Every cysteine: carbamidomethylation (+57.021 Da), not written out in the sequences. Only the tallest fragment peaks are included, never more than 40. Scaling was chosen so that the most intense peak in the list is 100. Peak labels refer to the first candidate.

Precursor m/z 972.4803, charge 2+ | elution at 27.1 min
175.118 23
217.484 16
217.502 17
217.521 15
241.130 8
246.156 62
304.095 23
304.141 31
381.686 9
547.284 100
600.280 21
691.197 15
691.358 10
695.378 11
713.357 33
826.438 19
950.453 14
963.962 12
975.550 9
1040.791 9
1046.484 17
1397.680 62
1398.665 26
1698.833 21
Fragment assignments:
* 175.118 = y1
* 246.156 = y2
* 547.284 = y5
* 1046.484 = y11
* 1397.680 = b14
* 241.130 = b2-NH3
* 963.962 = precursor-NH3^2
Assignment: TREAQQALGNAAADATEAR (0.60); or none of these (0.40)
Observed mass: 1942.946 Da

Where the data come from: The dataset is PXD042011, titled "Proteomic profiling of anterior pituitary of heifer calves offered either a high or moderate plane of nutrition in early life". Sample: Bos taurus. Experimental condition: material: anterior pituitary; time: 21 weeks of age. The enzyme used for digestion was trypsin. Fragmentation: HCD; instrument: Q Exactive HF.